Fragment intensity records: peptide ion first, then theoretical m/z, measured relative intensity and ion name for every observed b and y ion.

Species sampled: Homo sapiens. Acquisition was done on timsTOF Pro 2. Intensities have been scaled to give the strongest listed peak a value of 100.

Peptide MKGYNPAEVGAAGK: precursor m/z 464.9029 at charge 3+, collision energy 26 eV
204.1343 33 y2
275.1714 99 y3
346.1653 74 b6^2+
346.2085 46 y4
400.2191 71 y9^2+
403.2299 83 y5
446.2051 36 b8^2+
480.2275 61 b4
502.2984 18 y6
594.2704 100 b5
595.2872 13 b12^2+
623.7979 53 b13^2+
631.3304 61 y13^2+
631.3409 55 y7
691.3232 23 b6
702.3781 32 y8
762.3604 71 b7
799.4308 36 y9
891.4029 16 b8
913.4738 36 y10
1133.5586 7 y12

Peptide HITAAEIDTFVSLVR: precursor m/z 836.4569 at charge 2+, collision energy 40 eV
251.1503 40 b2
352.1979 38 b3
387.2714 28 y3
423.2350 42 b4
474.3035 61 y4
494.2722 100 b5
573.3719 41 y5
623.3148 63 b6
720.4403 41 y6
736.3988 16 b7
821.4880 52 y7
851.4258 46 b8
936.5149 39 y8
1049.5990 27 y9
1178.6416 49 y10
1198.6102 37 b11
1249.6787 31 y11
1320.7158 35 y12
1421.7634 44 y13

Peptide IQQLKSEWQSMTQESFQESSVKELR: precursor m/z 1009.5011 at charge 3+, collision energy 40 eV
288.2030 93 y2
370.2085 35 b3
417.2456 57 y3
483.2926 38 b4
545.3406 76 y4
611.3875 62 b5
611.8250 80 y10^2+
644.4090 48 y5
655.3409 100 y11^2+
698.4196 76 b6
719.8622 95 y12^2+
731.4410 64 y6
783.8915 43 y13^2+
794.8931 30 b13^2+
818.4730 53 y7
827.4622 63 b7
834.4154 55 y14^2+
943.4517 82 y16^2+
947.5156 72 y8
1013.5414 24 b8
1075.5742 22 y9
1100.5206 65 y18^2+
1141.6000 25 b9
1208.5579 75 y20^2+
1222.6426 30 y10
1228.6321 10 b10
1241.5814 73 b21^2+
1272.6053 23 y21^2+
1309.6747 78 y11
1329.1475 41 y22^2+
1370.1501 43 b23^2+
1393.1768 51 y23^2+
1438.7173 9 y12

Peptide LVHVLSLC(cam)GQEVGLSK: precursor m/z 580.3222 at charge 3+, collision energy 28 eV
234.1448 38 y2
347.2289 48 y3
350.2187 77 b3
404.2504 25 y4
449.2871 43 b4
489.2397 49 y9^2+
490.2733 100 b9^2+
503.3188 29 y5
562.3712 77 b5
618.8239 65 b11^2+
632.3614 57 y6
649.4032 83 b6
760.4199 82 y7
762.4872 41 b7
763.9034 57 y14^2+
817.4414 99 y8
922.5179 56 b8
977.4720 40 y9
979.5394 38 b9
1107.5979 30 b10